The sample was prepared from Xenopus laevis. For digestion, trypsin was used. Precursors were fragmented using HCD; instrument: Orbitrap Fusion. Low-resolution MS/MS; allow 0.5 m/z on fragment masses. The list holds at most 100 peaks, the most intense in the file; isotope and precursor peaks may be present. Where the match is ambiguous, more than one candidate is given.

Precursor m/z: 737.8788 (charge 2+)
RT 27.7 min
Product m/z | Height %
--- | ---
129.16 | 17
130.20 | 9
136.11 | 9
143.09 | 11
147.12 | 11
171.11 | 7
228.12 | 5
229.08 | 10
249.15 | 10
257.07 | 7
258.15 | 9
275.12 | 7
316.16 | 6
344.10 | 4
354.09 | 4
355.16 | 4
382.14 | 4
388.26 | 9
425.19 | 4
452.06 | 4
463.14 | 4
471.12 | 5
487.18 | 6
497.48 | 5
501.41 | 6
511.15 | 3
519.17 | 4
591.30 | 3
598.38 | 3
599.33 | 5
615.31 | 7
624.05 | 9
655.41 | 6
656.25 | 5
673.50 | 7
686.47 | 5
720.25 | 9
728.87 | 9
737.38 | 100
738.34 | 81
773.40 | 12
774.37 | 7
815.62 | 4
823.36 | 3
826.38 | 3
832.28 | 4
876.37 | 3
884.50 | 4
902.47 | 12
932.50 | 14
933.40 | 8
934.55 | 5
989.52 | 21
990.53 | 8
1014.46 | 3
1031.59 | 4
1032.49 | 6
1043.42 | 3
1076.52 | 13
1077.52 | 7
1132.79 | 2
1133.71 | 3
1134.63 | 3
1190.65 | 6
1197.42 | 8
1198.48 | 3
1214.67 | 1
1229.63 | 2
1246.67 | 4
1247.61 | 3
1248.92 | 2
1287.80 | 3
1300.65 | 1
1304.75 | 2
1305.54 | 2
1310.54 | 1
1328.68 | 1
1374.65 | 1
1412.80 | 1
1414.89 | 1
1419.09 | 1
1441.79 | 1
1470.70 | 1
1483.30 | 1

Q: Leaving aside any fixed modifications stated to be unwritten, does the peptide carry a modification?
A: No modification to report.

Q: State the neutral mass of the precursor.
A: Mass (neutral) 1473.743 Da, computed as (m/z − 1.00728) × 2.

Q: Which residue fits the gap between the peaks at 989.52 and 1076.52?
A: The separation is 87.00, consistent with serine (S) at residue mass 87.03.

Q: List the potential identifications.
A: GLNNSSESANLLQK
Confidence: 0.99
Next best: -

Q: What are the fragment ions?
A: y1-H2O+ (129.16) | a2+ (143.09) | y1+ (147.12) | b2+ (171.11) | y2-NH3+ (258.15) | y2+ (275.12) | b4-NH3+ (382.14) | y3+ (388.26) | y8++ (452.06) | y4+ (501.41) | y5-NH3+ (598.38) | y5+ (615.31) | y6+ (686.47) | p-H2O++ (728.87) | y7+ (773.40) | y7+ isotope (774.37) | y8-H2O+ (884.50) | y8+ (902.47) | y9+ (989.52) | y9+ isotope (990.53) | y10+ (1076.52) | y10+ isotope (1077.52) | y11+ (1190.65) | a13+ (1300.65) | y12+ (1304.75) | b13-H2O+ (1310.54) | b13+ (1328.68)

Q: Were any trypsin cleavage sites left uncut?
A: It has none.

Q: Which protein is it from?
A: CAP-Gly domain-containing linker protein 1 isoform X1 (clip1.L, A0A8J1L1X9), residues 856 to 869 (not unique: other genes encoding it, 4).

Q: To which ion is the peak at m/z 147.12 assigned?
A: Ion: y1+. m/z: 147.12. Corresponds to the last residue (K), charge 1+.

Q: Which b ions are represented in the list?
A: b2 and b13.